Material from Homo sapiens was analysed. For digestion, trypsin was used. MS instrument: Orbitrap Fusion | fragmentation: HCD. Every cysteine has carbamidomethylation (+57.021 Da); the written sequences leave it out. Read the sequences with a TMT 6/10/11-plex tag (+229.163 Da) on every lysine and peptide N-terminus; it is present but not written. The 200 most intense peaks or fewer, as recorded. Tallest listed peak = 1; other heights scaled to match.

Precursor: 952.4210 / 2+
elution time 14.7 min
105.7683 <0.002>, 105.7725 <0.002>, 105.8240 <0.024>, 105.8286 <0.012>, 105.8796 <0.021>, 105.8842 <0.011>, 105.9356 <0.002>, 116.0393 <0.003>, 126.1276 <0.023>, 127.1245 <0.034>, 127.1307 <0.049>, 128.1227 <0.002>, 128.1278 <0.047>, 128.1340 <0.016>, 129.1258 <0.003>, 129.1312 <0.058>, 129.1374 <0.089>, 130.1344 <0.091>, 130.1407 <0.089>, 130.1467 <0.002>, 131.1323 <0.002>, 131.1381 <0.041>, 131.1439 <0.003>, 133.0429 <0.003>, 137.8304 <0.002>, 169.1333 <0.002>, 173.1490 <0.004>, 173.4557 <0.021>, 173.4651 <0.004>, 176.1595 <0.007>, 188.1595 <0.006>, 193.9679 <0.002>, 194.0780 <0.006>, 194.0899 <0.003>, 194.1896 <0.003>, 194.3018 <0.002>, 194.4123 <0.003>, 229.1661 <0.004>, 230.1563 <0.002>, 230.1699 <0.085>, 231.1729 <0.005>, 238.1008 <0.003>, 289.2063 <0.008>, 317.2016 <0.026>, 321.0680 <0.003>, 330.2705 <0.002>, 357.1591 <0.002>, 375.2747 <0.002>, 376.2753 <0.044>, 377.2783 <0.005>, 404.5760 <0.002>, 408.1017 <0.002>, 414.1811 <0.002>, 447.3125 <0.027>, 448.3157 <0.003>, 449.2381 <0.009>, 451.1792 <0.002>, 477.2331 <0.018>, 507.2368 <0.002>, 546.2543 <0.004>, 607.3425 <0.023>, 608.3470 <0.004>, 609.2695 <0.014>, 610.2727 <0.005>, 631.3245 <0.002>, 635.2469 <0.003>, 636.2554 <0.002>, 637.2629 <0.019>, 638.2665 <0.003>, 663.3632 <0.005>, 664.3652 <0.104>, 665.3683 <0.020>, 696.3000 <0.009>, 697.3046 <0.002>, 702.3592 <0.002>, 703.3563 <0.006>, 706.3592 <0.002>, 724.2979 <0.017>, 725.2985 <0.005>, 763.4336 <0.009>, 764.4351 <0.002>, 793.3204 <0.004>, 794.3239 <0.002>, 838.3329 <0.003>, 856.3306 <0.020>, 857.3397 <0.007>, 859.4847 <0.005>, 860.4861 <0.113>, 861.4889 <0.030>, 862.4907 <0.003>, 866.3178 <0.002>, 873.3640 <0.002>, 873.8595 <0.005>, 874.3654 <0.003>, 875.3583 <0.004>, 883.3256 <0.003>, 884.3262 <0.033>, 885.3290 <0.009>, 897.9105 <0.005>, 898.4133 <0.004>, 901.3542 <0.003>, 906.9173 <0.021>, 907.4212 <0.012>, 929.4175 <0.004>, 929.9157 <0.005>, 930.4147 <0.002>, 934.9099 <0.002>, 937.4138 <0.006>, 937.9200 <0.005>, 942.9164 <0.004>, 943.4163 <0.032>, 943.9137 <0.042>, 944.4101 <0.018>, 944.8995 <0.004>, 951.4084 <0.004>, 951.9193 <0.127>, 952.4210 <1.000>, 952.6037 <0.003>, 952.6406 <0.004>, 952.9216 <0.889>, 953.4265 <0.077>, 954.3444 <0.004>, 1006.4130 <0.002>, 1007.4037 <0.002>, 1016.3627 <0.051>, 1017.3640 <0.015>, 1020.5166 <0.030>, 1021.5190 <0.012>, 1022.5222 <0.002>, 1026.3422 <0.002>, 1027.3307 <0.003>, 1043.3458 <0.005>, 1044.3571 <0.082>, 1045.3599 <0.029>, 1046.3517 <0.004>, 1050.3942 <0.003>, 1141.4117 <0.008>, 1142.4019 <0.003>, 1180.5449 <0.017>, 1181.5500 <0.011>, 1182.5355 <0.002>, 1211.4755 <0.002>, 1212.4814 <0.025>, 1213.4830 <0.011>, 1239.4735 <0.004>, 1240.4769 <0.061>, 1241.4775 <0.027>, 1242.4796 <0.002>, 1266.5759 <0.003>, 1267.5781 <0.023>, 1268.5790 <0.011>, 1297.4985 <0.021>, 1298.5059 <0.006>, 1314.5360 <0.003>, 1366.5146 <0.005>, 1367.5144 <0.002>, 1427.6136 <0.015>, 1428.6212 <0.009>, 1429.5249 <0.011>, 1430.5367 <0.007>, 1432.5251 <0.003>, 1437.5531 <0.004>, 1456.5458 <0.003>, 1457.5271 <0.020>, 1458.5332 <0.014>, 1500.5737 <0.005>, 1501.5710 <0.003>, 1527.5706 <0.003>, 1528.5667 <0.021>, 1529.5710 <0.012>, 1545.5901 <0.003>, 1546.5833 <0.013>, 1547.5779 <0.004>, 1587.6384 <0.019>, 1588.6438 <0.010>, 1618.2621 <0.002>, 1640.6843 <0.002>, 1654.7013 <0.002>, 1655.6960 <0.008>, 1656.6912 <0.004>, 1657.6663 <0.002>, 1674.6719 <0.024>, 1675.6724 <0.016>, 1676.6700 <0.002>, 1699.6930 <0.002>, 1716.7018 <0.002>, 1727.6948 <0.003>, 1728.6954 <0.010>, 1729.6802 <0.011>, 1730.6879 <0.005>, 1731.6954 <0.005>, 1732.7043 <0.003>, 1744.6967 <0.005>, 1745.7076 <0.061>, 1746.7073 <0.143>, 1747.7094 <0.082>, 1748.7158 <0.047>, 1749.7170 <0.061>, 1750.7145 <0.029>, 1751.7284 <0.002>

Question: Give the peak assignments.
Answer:
376.2753  y1
447.3125  y2
607.3425  y3
664.3652  y4
763.4336  y5
860.4861  y6
1020.5166  y7
1180.5449  y8
1267.5781  y9
1427.6136  y10
1587.6384  y11
317.2016  b1
477.2331  b2
637.2629  b3
724.2979  b4
884.3262  b5
1044.3571  b6
1141.4117  b7
1240.4769  b8
1297.4985  b9
1457.5271  b10
1528.5667  b11
866.3178  b5-H2O
1026.3422  b6-H2O
289.2063  a1
449.2381  a2
609.2695  a3
696.3000  a4
856.3306  a5
1016.3627  a6
1212.4814  a8
1429.5249  a10
1500.5737  a11
943.4163  prec-H2O++
943.9137  prec-NH3++
952.4210  prec++
321.0680  internal CC
357.1591  internal CPV
408.1017  internal CCS
414.1811  internal CPVG
133.0429  imm. C(cam)
230.1699  intact tag
126.1276  reporter
127.1245  reporter
127.1307  reporter
128.1227  reporter
128.1278  reporter
128.1340  reporter
129.1258  reporter
129.1312  reporter
129.1374  reporter
130.1344  reporter
130.1407  reporter
130.1467  reporter
131.1323  reporter
131.1381  reporter
131.1439  reporter
231.1729  intact tag 13C
377.2783  y1 13C
448.3157  y2 13C
608.3470  y3 13C
610.2727  a3 13C
638.2665  b3 13C
665.3683  y4 13C
697.3046  a4 13C
725.2985  b4 13C
764.4351  y5 13C
857.3397  a5 13C
861.4889  y6 13C
862.4907  y6 13C2
885.3290  b5 13C
944.4101  prec-NH3++ 13C
952.9216  prec++ 13C
953.4265  prec++ 13C2
1017.3640  a6 13C
1021.5190  y7 13C
1022.5222  y7 13C2
1045.3599  b6 13C
1181.5500  y8 13C
1213.4830  a8 13C
1241.4775  b8 13C
1242.4796  b8 13C2
1268.5790  y9 13C
1298.5059  b9 13C
1428.6212  y10 13C
1430.5367  a10 13C
1458.5332  b10 13C
1501.5710  a11 13C
1529.5710  b11 13C
1588.6438  y11 13C

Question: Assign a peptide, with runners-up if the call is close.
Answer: {"SCCSCCPVGCAK": "99%"}

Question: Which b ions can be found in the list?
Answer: b1, b2, b3, b4, b5, b6, b7, b8, b9, b10 and b11.